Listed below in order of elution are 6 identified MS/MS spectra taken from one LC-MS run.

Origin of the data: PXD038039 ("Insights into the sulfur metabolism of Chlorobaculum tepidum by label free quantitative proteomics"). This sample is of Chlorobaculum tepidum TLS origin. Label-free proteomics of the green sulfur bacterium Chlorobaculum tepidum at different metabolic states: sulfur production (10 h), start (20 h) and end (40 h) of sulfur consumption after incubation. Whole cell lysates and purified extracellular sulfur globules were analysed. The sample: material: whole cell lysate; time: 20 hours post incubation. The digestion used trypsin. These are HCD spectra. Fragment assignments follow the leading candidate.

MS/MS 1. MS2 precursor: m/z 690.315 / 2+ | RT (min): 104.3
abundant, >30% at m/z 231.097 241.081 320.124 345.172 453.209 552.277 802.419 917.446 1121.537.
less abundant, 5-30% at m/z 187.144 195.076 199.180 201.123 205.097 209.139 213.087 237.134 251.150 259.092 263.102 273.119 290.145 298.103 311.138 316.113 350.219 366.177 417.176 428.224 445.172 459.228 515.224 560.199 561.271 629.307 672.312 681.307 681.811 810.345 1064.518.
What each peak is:
290.15 → y2 +DR
453.21 → y3 +Y
552.28 → y4 +V
345.17 → y5++ +H
802.42 → y6 +I
917.45 → y7 +D
459.23 → y7++
1064.52 → y8 +F
1121.54 → y9 +G
561.27 → y9++
259.09 → b2 +EE
316.11 → b3 +G
273.12 → y2-NH3
672.31 → y5-NH3
241.08 → b2-H2O
298.10 → b3-H2O
445.17 → b4-H2O
560.20 → b5-H2O
810.35 → b7-H2O
231.10 → a2
681.31 → parent-H2O++
205.10 → internal-GF
209.14 → internal-HV-CO
237.13 → internal-HV
251.15 → internal-IH
263.10 → internal-FD
320.12 → internal-GFD
350.22 → internal-IHV
366.18 → internal-DIH
515.22 → internal-HVYD
681.81 → parent-H2O++ isotope
Peptide call: EEGFDIHVYDR (confident, 99%)

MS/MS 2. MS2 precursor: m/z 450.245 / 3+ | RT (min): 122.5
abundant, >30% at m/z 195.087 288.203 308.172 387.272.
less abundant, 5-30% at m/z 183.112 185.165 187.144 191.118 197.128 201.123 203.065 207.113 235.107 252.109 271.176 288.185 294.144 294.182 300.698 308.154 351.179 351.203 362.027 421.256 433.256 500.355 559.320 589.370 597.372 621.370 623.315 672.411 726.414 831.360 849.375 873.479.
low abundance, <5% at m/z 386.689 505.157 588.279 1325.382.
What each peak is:
288.20 → y2 +LR
387.27 → y3 +V
500.36 → y4 +L
597.37 → y5 +D[Dehydrated]
726.41 → y6 +E
195.09 → b2 +GH
308.17 → b3 +L
421.26 → b4 +L
623.32 → b6 +SD
849.38 → b8 +ED[Dehydrated]
271.18 → y2-NH3
831.36 → b8-H2O
183.11 → internal-LS-H2O
201.12 → internal-LS
203.07 → internal-SD
Peptide call: GHLLSDED[Dehydrated]LVLR (probable, 85%)

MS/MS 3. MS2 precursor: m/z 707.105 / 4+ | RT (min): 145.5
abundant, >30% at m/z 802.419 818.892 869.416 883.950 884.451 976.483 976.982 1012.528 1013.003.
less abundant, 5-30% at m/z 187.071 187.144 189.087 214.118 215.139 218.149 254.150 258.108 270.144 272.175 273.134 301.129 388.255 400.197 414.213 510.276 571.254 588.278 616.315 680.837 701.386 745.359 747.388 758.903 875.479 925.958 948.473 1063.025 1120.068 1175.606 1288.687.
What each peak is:
218.15 → y2 +AK
388.26 → y4 +GI
747.39 → y7 +TEE
875.48 → y8 +K
1175.61 → y10 +YH
1288.69 → y11 +L
701.39 → y12++ +I
758.90 → y13++ +D
883.95 → y15++ +YS
948.47 → y16++ +E
976.98 → y17++ +G
1063.03 → y19++ +TA
189.09 → b2 +ST
588.28 → b5 +VNW
270.14 → b3-H2O
571.25 → b5-NH3
187.07 → internal-GE
187.14 → internal-IT-CO
214.12 → internal-VN
215.14 → internal-IT
258.11 → internal-AGE
273.13 → internal-NW-CO
301.13 → internal-NW
400.20 → internal-VNW
414.21 → internal-NWI
884.45 → y15++ isotope
Peptide call: STVNWITAGEYSDILYHKTEEGIAK (confident, 99%)

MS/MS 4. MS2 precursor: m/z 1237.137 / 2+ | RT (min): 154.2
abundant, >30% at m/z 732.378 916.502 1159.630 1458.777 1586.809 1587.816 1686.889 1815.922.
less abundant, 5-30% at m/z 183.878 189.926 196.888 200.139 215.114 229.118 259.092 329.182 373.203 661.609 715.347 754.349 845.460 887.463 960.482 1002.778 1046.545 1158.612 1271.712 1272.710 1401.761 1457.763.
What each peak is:
732.38 → y6
845.46 → y7 +L
916.50 → y8 +A
1158.61 → y10 +LE
1271.71 → y11 +I
1457.76 → y13 +GE
1586.81 → y14 +E
200.14 → b2 +AK
329.18 → b3 +E
715.35 → y6-NH3
1272.71 → y11 isotope
1458.78 → y13 isotope
1587.82 → y14 isotope
Peptide call: AKEESIEVEGEILEALPNAQFR as its M+1 isotope (probable, 90%)

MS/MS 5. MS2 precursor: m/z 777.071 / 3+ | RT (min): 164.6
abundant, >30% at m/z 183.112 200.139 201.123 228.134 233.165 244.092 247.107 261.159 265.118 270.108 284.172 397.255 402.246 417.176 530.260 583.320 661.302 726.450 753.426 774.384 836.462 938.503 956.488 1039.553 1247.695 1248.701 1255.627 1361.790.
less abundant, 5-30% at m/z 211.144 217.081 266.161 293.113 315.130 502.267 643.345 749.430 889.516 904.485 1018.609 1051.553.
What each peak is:
284.17 → y2 +HK
397.26 → y3 +I
583.32 → y5 +AD
753.43 → y7 +GI
938.50 → y9 +GQ
1039.55 → y10 +T
1255.63 → y12 +TD
211.14 → b2 +LP
530.26 → b5 +GDF
643.35 → b6 +I
774.38 → b7 +M
266.16 → y2-H2O
956.49 → b9-H2O
502.27 → a5
270.11 → internal-PGD
417.18 → internal-PGDF
661.30 → internal-PGDFIM
Peptide call: LPGDFIMLSVTDTGQGIADIHK as its M+1 isotope (confident, 99%)

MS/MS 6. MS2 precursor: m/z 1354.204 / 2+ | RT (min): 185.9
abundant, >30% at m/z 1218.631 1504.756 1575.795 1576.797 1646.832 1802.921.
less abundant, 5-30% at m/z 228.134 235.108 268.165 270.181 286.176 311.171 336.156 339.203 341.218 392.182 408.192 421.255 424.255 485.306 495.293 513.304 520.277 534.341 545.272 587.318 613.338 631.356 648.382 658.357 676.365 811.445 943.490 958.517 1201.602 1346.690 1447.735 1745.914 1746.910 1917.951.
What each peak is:
421.26 → y3 +FVR
534.34 → y4 +L
648.38 → y5 +N
811.45 → y6 +Y
958.52 → y7 +F
1218.63 → y9 +PY
1346.69 → y10 +Q
1447.74 → y11 +T
1504.76 → y12 +G
1575.80 → y13 +A
1646.83 → y14 +A
1745.91 → y15 +V
1802.92 → y16 +G
1917.95 → y17 +D
270.18 → b3 +GVL
341.22 → b4 +A
513.30 → b6 +TA
676.37 → b7 +Y
631.36 → y5-NH3
1201.60 → y9-NH3
424.26 → b5-H2O
495.29 → b6-H2O
658.36 → b7-H2O
943.49 → b10-H2O
485.31 → a6
228.13 → internal-NL
235.11 → internal-AY
268.17 → internal-LAT-H2O
286.18 → internal-LAT
336.16 → internal-TAY
392.18 → internal-YLD
408.19 → internal-PYF
1576.80 → y13 isotope
1746.91 → y15 isotope
Peptide call: GVLATAYLDGVAAGTQPYFYNLFVR as its M+1 isotope (confident, 99%)